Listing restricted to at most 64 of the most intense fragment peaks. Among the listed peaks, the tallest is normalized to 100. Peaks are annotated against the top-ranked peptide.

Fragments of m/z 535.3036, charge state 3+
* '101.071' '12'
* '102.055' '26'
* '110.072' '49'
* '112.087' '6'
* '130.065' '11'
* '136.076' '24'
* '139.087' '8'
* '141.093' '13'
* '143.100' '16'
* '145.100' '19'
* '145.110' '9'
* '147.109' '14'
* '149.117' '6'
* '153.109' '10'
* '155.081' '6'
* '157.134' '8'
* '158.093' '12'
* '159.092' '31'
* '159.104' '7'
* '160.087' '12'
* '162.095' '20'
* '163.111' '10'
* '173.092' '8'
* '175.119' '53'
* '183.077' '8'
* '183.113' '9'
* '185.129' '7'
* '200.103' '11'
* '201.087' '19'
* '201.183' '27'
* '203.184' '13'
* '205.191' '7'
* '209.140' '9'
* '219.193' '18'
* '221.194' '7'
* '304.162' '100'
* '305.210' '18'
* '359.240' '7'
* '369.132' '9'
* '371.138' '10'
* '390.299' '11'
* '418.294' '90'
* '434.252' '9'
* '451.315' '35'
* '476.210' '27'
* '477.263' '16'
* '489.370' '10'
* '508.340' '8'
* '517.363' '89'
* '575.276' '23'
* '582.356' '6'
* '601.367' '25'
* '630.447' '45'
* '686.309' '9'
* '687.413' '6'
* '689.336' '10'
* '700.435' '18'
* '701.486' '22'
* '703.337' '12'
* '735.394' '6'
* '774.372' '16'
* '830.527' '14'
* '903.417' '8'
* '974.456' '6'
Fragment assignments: 175.119 = y1, 304.162 = y2, 476.210 = y4, 575.276 = y5, 703.337 = y6, 774.372 = y7, 903.417 = y8, 974.456 = y9, 418.294 = b1, 517.363 = b2, 630.447 = b3, 701.486 = b4, 830.527 = b5, 158.093 = y1-NH3, 686.309 = y6-NH3, 390.299 = a1, 489.370 = a2, 157.134 = internal LA-CO, 173.092 = internal AE-CO, 183.077 = internal AE-H2O, 185.129 = internal LA, 200.103 = internal AQ, 201.087 = internal AE, 101.071 = imm Q, 102.055 = imm E, 112.087 = imm R-NH3
Proposed sequence: [iTRAQ8plex]-LVLAEAQVGDER (99%)
Modified residues: an iTRAQ 8-plex tag on the N-terminus | Mass error: +0.4 ppm | Bond coverage: 10 of 11 | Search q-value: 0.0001 | Protein match: Basal cell adhesion molecule (BCAM, P50895) | Position in protein: 110-121 | Observed mass: 1602.889 Da | Order not fixed by the main ion series: G9-D10

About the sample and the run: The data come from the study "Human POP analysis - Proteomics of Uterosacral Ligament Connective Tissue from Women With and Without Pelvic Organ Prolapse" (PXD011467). Taxonomy: Homo sapiens. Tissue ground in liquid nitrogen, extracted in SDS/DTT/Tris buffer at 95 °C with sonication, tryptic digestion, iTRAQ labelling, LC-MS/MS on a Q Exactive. Experimental condition: material: uterosacral ligament connective tissue. Proteolysis: trypsin. Measured on Q Exactive.